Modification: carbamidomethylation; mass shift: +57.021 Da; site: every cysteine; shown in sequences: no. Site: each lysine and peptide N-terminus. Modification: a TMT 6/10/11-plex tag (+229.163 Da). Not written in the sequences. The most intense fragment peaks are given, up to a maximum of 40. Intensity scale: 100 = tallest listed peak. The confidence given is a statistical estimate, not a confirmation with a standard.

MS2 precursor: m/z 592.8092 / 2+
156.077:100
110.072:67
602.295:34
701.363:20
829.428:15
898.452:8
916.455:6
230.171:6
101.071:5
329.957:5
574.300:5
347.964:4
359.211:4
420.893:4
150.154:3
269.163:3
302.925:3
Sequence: ENEVQSLH (confidence 99%)
Modifications: only the fixed ones; Precursor mass error: +0.2 ppm; Explained intensity: 93%; Bond coverage: 6 of 7; From protein: Kinectin (KTN1, Q86UP2); Residues: 526-533; Protein's organism: Homo sapiens; Specificity: one end was not made by the enzyme; Stretches of unproven order: N2-E3
Fragment annotation:
  156.077 y1
  110.072 Imm-H
  602.295 b3
  701.363 b4
  829.428 b5
  898.452 b6-H2O
  916.455 b6
  230.171 intact tag
  101.071 Imm-Q
  574.300 a3
  359.211 b1
  269.163 y2

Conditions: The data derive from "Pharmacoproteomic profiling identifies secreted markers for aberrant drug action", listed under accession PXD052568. Organism of origin: Homo sapiens. Recorded for this sample: strain: HepaRG. The proteins were cleaved with trypsin.